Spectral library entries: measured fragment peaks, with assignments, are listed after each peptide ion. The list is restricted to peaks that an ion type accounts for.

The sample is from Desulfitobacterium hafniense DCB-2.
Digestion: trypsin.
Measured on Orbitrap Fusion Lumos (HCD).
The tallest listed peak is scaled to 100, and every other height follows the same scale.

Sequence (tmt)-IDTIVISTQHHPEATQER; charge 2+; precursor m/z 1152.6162
BEGIN PEAKS
(110.072; 13) = imm H
(175.120; 22) = y1
(230.171; 85) = intact tag
(235.120; 11) = int HP
(247.131; 7) = int HH-28
(275.126; 7) = int HH
(298.141; 13) = int PEA
(315.261; 27) = a1
(343.256; 30) = b1
(429.236; 7) = int DTIV
(458.283; 100) = b2
(531.336; 18) = a3
(533.270; 8) = y4
(541.321; 11) = b3-18
(559.332; 85) = b3
(604.307; 29) = y5
(644.421; 24) = a4
(654.406; 12) = b4-18
(672.416; 79) = b4
(743.490; 9) = a5
(771.485; 70) = b5
(813.377; 9) = y7-17
(830.403; 84) = y7
(884.569; 36) = b6
(950.438; 7) = y8-17
(953.594; 6) = b7-18
(954.594; 6) = b7-18 iso1
(967.462; 41) = y8
(971.602; 16) = b7
(1054.639; 12) = b8-18
(1055.643; 12) = b8-18 iso1
(1104.520; 19) = y9
(1105.524; 21) = y9 iso1
(1182.698; 8) = b9-18
(1183.705; 8) = b9-18 iso1
(1200.705; 9) = b9
(1201.709; 12) = b9 iso1
(1232.584; 7) = y10
(1333.627; 7) = y11
(1337.762; 7) = b10
(1403.640; 7) = y12-17
(1420.660; 19) = y12
(1533.742; 12) = y13
(1632.812; 9) = y14
(1633.818; 17) = y14 iso1
END PEAKS
Reliability: 99%

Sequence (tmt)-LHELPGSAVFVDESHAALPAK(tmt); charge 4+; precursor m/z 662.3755
BEGIN PEAKS
(102.055; 7) = imm E
(110.072; 23) = imm H
(120.081; 7) = imm F
(155.082; 9) = int PG
(209.104; 4) = int HA
(219.150; 7) = int VF-28
(224.104; 14) = int PGS-18
(230.171; 25) = intact tag
(240.661; 10) = b2^2
(242.115; 15) = int PGS
(247.145; 4) = int VF
(272.688; 3) = y3^2
(280.142; 3) = int HAA
(305.183; 29) = b3^2
(313.152; 17) = int PGSA
(315.261; 5) = a1
(343.256; 19) = b1
(361.726; 13) = b4^2
(376.278; 23) = y1
(412.221; 7) = int PGSAV
(438.763; 3) = b6^2
(447.316; 10) = y2
(452.321; 5) = a2
(473.274; 11) = b7-18^2
(480.316; 32) = b2
(482.279; 3) = b7^2
(508.793; 6) = b8-18^2
(517.798; 4) = b8^2
(544.369; 100) = y3
(559.290; 3) = int PGSAVF
(581.364; 10) = a3
(609.359; 67) = b3
(657.453; 21) = y4
(694.448; 10) = a4
(722.443; 53) = b4
(728.490; 24) = y5
(757.418; 3) = y12^2
(799.527; 18) = y6
(936.585; 6) = y7
(1023.619; 4) = y8
(1034.588; 4) = b8
(1267.688; 4) = y10
END PEAKS
Reliability: 99%

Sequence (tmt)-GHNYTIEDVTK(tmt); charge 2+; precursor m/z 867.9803
BEGIN PEAKS
(110.072; 19) = imm H
(230.171; 100) = intact tag
(252.110; 9) = int HN
(259.198; 12) = a1
(278.115; 7) = int NY
(287.193; 36) = b1
(376.278; 40) = y1
(379.162; 6) = int NYT
(396.258; 35) = a2
(401.708; 6) = b5^2
(424.253; 41) = b2
(477.326; 31) = y2
(510.301; 14) = a3
(538.296; 48) = b3
(576.395; 48) = y3
(673.364; 22) = a4
(691.422; 23) = y4
(701.360; 32) = b4
(774.416; 11) = a5
(784.397; 13) = b5-18
(802.408; 25) = b5
(820.464; 27) = y5
(887.496; 9) = a6
(888.499; 10) = a6 iso1
(897.483; 7) = b6-18
(915.493; 9) = b6
(933.547; 13) = y6
(1034.596; 14) = y7
(1044.536; 15) = b7
(1142.539; 6) = b8-17
(1143.542; 6) = b8-17 iso1
(1159.560; 33) = b8
(1197.660; 6) = y8
(1311.708; 7) = y9
END PEAKS
Reliability: 99%